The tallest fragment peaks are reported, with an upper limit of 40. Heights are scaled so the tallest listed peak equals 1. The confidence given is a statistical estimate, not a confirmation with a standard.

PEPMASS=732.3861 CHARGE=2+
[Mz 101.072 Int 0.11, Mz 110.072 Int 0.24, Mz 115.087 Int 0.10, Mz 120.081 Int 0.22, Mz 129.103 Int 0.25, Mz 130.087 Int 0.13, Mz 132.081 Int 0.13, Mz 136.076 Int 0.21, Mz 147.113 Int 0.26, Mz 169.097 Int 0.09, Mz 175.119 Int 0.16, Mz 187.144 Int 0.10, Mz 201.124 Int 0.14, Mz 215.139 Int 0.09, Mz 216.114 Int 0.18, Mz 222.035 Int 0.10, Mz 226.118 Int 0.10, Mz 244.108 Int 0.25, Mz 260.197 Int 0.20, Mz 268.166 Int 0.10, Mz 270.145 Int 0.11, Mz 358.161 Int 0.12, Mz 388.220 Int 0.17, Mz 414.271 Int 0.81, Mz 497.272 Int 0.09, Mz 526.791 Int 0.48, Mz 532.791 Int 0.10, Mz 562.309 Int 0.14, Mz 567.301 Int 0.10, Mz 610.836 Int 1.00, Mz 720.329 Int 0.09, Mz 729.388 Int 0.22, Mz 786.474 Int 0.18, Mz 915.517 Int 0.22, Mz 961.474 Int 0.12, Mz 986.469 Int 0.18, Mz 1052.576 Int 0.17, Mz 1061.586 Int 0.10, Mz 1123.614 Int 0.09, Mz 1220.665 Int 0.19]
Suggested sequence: GWPAHEGDILQIK, 0.99
Modifications: none | Elemental formula: C67H102N18O19 | Source protein: WD repeat-containing protein 81 (WDR81, Q562E7) | Species: Homo sapiens | Precursor neutral mass: 1462.758 Da
Ion assignments: y1 147.113, y2 260.197, y7 786.474, y8 915.517, y9 1052.576, y9^2 526.791, y10 1123.614, y10^2 562.309, y11 1220.665, y11^2 610.836, b2 244.108, y1-H2O 129.103, y1-NH3 130.087, a2 216.114, internal PA 169.097, imm(Q) 101.072, imm(H) 110.072

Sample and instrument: Sample origin: Homo sapiens. The sample: material: kidney tissue; method: LC-MS/MS, Q Exactive HF. Cleavage enzyme: trypsin. Peptide fragmentation: HCD.